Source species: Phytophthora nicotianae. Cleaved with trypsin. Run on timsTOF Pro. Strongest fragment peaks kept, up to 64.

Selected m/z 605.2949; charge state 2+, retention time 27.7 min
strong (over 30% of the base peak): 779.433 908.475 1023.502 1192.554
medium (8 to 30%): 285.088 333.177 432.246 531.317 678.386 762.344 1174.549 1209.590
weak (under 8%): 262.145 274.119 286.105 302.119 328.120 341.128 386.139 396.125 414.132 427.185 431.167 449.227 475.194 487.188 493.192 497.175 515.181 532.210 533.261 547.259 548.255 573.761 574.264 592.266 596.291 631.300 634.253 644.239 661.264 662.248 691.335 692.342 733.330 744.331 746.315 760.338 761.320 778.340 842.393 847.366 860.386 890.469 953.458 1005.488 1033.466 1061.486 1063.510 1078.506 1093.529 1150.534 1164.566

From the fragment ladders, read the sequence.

The precursor has m/z 605.2949 and charge 2+, which gives a neutral mass of 1208.575 Da.

Series: y; read from: C-terminus; start: water plus a proton (19.018):
y2 262.145: +243.127 = a gap (could be D + K, or R + S, in either order)
y3 333.177: +71.032 = A
y4 432.246: +99.069 = V
y5 531.317: +99.071 = V
y6 678.386: +147.069 = F
y7 779.433: +101.047 = T
y8 908.475: +129.042 = E
y9 1023.502: +115.027 = D
From the final y ion to the whole peptide (MH+): 186.08 = W

b ions: N-terminus first, starting mass one proton (1.007):
b2 302.119: +301.112 = a gap (could be D + W, in either order)
b4 532.210: +230.091 = a gap (could be E + T, or M + V, in either order)
b6 778.340: +246.130 = a gap (could be F + V, in either order)

That gives WDETFVVA[gap 243.127]; these steps do not settle the rest.

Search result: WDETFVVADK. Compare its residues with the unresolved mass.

The gap of 243.127 is DK, calculated 243.122.
Total: 1208.571 Da calculated, 1208.575 Da from the precursor.

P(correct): 0.99
Peak annotations:
y(9): 1023.502
y(8): 908.475
y(7): 779.433
precursor: 1209.590
y(6): 678.386
y(5): 531.317
y(4): 432.246
y(3): 333.177
y(8)-H2O: 890.469
y(9)-H2O: 1005.488
b(2): 302.119
b(4): 532.210
int. DETF: 493.192
y(2): 262.145
b(5)-H2O: 661.264
a(2): 274.119
b(6): 778.340
b(6)-H2O: 760.338
precursor-H2O^2: 596.291